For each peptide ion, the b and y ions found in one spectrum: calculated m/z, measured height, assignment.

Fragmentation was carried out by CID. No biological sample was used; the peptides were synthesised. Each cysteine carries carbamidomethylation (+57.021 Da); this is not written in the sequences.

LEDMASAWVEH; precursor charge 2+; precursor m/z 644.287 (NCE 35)
[
ion 243.134: 25 b2
ion 285.119: 8 y2
ion 321.156: 1 y5²⁺
ion 358.161: 34 b3
ion 364.672: 1 y6²⁺
ion 384.188: 31 y3
ion 400.190: 2 y7²⁺
ion 489.201: 34 b4
ion 523.224: 6 y9²⁺
ion 560.238: 46 b5
ion 570.267: 66 y4
ion 647.271: 1 b6
ion 718.308: 28 b7
ion 728.336: 100 y6
ion 799.373: 60 y7
ion 904.387: 17 b8
ion 930.414: 18 y8
ion 1003.455: 7 b9
ion 1045.441: 94 y9
ion 1132.498: 29 b10
ion 1174.483: 5 y10
]

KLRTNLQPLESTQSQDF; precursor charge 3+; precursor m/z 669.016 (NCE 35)
[
ion 242.186: 1 b2
ion 281.113: 13 y2
ion 307.193: 1 b5²⁺
ion 363.735: 4 b6²⁺
ion 398.287: 1 b3
ion 409.172: 3 y3
ion 427.764: 60 b7²⁺
ion 476.290: 1 b8²⁺
ion 496.204: 9 y4
ion 499.335: 1 b4
ion 532.832: 14 b9²⁺
ion 597.354: 27 b10²⁺
ion 613.378: 1 b5
ion 624.262: 3 y5
ion 640.870: 10 b11²⁺
ion 691.394: 11 b12²⁺
ion 725.310: 2 y6
ion 726.462: 2 b6
ion 755.423: 63 b13²⁺
ion 798.939: 21 b14²⁺
ion 812.342: 14 y7
ion 854.521: 9 b7
ion 862.968: 100 b15²⁺
ion 882.432: 1 y15²⁺
ion 920.482: 99 b16²⁺
ion 941.385: 4 y8
ion 951.573: 1 b8
ion 1054.469: 1 y9
ion 1064.657: 1 b9
ion 1151.521: 20 y10
ion 1193.700: 1 b10
ion 1279.580: 2 y11
ion 1280.732: 1 b11
ion 1392.664: 1 y12
]

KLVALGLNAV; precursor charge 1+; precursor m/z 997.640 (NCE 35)
[
ion 303.166: 1 y3
ion 341.255: 2 b3
ion 412.292: 6 b4
ion 416.250: 1 y4
ion 473.272: 1 y5
ion 525.376: 29 b5
ion 582.397: 12 b6
ion 586.356: 9 y6
ion 657.393: 8 y7
ion 695.481: 61 b7
ion 756.461: 4 y8
ion 809.524: 39 b8
ion 869.545: 3 y9
ion 880.561: 100 b9
]

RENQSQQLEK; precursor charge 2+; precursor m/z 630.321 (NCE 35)
[
ion 276.155: 16 y2
ion 286.151: 11 b2
ion 323.182: 1 y5²⁺
ion 372.175: 7 b6²⁺
ion 389.239: 17 y3
ion 400.194: 7 b3
ion 436.204: 23 b7²⁺
ion 492.746: 19 b8²⁺
ion 517.298: 28 y4
ion 528.253: 39 b4
ion 615.284: 35 b5
ion 645.357: 1 y5
ion 732.389: 8 y6
ion 743.343: 29 b6
ion 860.447: 14 y7
ion 871.402: 67 b7
ion 974.490: 7 y8
ion 984.486: 78 b8
ion 1103.533: 3 y9
ion 1113.528: 100 b9
]

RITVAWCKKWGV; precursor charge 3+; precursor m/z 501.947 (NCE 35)
[
ion 175.108: 8 y2
ion 186.124: 2 b3²⁺
ion 245.145: 3 y4²⁺
ion 270.192: 5 b2
ion 271.176: 6 b5²⁺
ion 309.192: 24 y5²⁺
ion 361.187: 8 y3
ion 364.216: 9 b6²⁺
ion 371.240: 18 b3
ion 389.207: 34 y6²⁺
ion 470.309: 70 b4
ion 482.247: 43 y7²⁺
ion 489.282: 26 y4
ion 508.279: 4 b8²⁺
ion 517.766: 11 y8²⁺
ion 541.346: 100 b5
ion 567.300: 2 y9²⁺
ion 572.326: 16 b9²⁺
ion 617.377: 37 y5
ion 665.366: 35 b10²⁺
ion 674.366: 9 y11²⁺
ion 693.877: 32 b11²⁺
ion 727.425: 28 b6
ion 777.408: 49 y6
ion 887.456: 10 b7
ion 963.487: 4 y7
ion 1015.551: 3 b8
ion 1034.524: 2 y8
ion 1133.592: 1 y9
]

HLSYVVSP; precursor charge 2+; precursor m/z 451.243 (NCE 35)
[
ion 203.103: 51 y2
ion 251.126: 1 b4²⁺
ion 251.150: 1 b2
ion 302.171: 5 y3
ion 338.182: 5 b3
ion 350.195: 3 b6²⁺
ion 393.711: 47 b7²⁺
ion 401.239: 1 y4
ion 501.246: 1 b4
ion 564.303: 1 y5
ion 600.314: 8 b5
ion 651.335: 1 y6
ion 699.382: 95 b6
ion 786.414: 100 b7
]

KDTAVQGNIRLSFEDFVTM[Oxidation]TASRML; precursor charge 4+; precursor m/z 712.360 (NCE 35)
[
ion 210.125: 1 y3²⁺
ion 244.129: 2 b2
ion 258.145: 2 b5²⁺
ion 263.142: 4 y2
ion 289.160: 1 y5²⁺
ion 322.174: 1 b6²⁺
ion 345.177: 1 b3
ion 361.868: 1 b10³⁺
ion 399.563: 2 b11³⁺
ion 413.202: 5 y7²⁺
ion 416.214: 1 b4
ion 419.243: 4 y3
ion 428.574: 2 b12³⁺
ion 463.725: 5 y8²⁺
ion 464.248: 3 b9²⁺
ion 506.276: 6 y4
ion 513.260: 5 y9²⁺
ion 515.282: 3 b5
ion 520.611: 3 b14³⁺
ion 542.299: 6 b10²⁺
ion 577.313: 15 y5
ion 586.794: 5 y10²⁺
ion 598.841: 10 b11²⁺
ion 607.976: 8 b16³⁺
ion 642.357: 100 b12²⁺
ion 643.341: 12 b6
ion 674.681: 27 b18³⁺
ion 678.345: 11 y17³⁺
ion 678.360: 11 y6
ion 700.362: 15 b7
ion 708.828: 1 y12²⁺
ion 716.359: 1 y18³⁺
ion 723.693: 4 b19³⁺
ion 735.366: 3 y19³⁺
ion 778.052: 4 y20³⁺
ion 780.412: 5 b14²⁺
ion 781.055: 13 b21³⁺
ion 782.363: 5 y13²⁺
ion 810.065: 10 b22³⁺
ion 811.075: 7 y21³⁺
ion 814.405: 6 b8
ion 825.396: 10 y7
ion 834.754: 4 y22³⁺
ion 837.926: 8 b15²⁺
ion 862.099: 62 b23³⁺
ion 868.437: 9 y23³⁺
ion 905.779: 99 b24³⁺
ion 906.779: 19 y24³⁺
ion 911.460: 32 b16²⁺
ion 926.443: 8 y8
ion 927.489: 4 b9
ion 960.994: 37 b17²⁺
ion 1011.518: 17 b18²⁺
ion 1017.013: 1 y17²⁺
ion 1025.512: 3 y9
ion 1074.035: 1 y18²⁺
ion 1083.591: 5 b10
ion 1085.036: 3 b19²⁺
ion 1102.546: 1 y19²⁺
ion 1135.560: 1 b20²⁺
ion 1166.575: 3 y20²⁺
ion 1172.580: 1 y10
ion 1196.675: 7 b11
ion 1214.594: 1 b22²⁺
ion 1216.109: 1 y21²⁺
ion 1251.628: 1 y22²⁺
ion 1283.707: 1 b12
ion 1287.607: 1 y11
ion 1292.645: 2 b23²⁺
ion 1358.165: 1 b24²⁺
]

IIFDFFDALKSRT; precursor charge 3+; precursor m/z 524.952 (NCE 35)
[
ion 182.103: 1 y3²⁺
ion 227.175: 5 b2
ion 246.150: 1 y4²⁺
ion 276.167: 1 y2
ion 302.692: 1 y5²⁺
ion 338.211: 1 y6²⁺
ion 363.199: 1 y3
ion 374.244: 1 b3
ion 395.725: 1 y7²⁺
ion 469.259: 1 y8²⁺
ion 489.271: 1 b4
ion 491.294: 1 y4
ion 542.793: 1 y9²⁺
ion 600.306: 3 y10²⁺
ion 604.378: 1 y5
ion 605.829: 1 b10²⁺
ion 636.339: 1 b5
ion 649.345: 1 b11²⁺
ion 673.841: 100 y11²⁺
ion 730.383: 4 y12²⁺
ion 783.408: 1 b6
ion 790.442: 1 y7
ion 898.435: 1 b7
ion 937.510: 1 y8
ion 969.472: 1 b8
ion 1082.556: 1 b9
ion 1084.579: 1 y9
]

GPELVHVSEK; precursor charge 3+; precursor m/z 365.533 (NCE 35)
[
ion 147.113: 3 y1
ion 155.081: 13 b2
ion 231.632: 1 y4²⁺
ion 276.155: 1 y2
ion 284.124: 6 b3
ion 300.161: 1 y5²⁺
ion 317.171: 6 b6²⁺
ion 349.695: 20 y6²⁺
ion 363.187: 1 y3
ion 366.706: 1 b7²⁺
ion 397.208: 2 b4
ion 406.237: 19 y7²⁺
ion 410.222: 1 b8²⁺
ion 462.256: 51 y4
ion 470.759: 100 y8²⁺
ion 474.743: 3 b9²⁺
ion 496.277: 1 b5
ion 519.285: 5 y9²⁺
ion 599.315: 6 y5
ion 633.336: 1 b6
ion 698.383: 3 y6
ion 732.404: 1 b7
ion 811.467: 1 y7
ion 819.436: 1 b8
ion 940.510: 1 y8
]

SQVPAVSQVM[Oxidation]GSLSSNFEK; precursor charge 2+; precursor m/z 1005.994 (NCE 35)
[
ion 315.166: 2 b3
ion 412.219: 3 b4
ion 423.224: 3 y3
ion 483.256: 3 b5
ion 537.267: 3 y4
ion 558.255: 2 y10²⁺
ion 582.325: 8 b6
ion 624.299: 7 y5
ion 669.357: 1 b7
ion 711.331: 15 y6
ion 715.335: 1 y13²⁺
ion 764.869: 2 y14²⁺
ion 797.415: 2 b8
ion 800.388: 1 y15²⁺
ion 824.415: 5 y7
ion 848.914: 100 y16²⁺
ion 896.484: 9 b9
ion 898.448: 30 y17²⁺
ion 911.447: 3 y8
ion 962.478: 4 y18²⁺
ion 968.468: 14 y9
ion 1043.519: 3 b10
ion 1100.541: 3 b11
ion 1115.504: 14 y10
ion 1187.573: 2 b12
ion 1214.572: 9 y11
ion 1300.657: 5 b13
ion 1342.631: 8 y12
ion 1387.689: 2 b14
ion 1429.663: 28 y13
ion 1474.721: 4 b15
ion 1528.731: 6 y14
ion 1588.764: 1 b16
ion 1599.768: 1 y15
ion 1696.821: 14 y16
ion 1735.832: 1 b17
ion 1795.890: 1 y17
ion 1864.875: 3 b18
]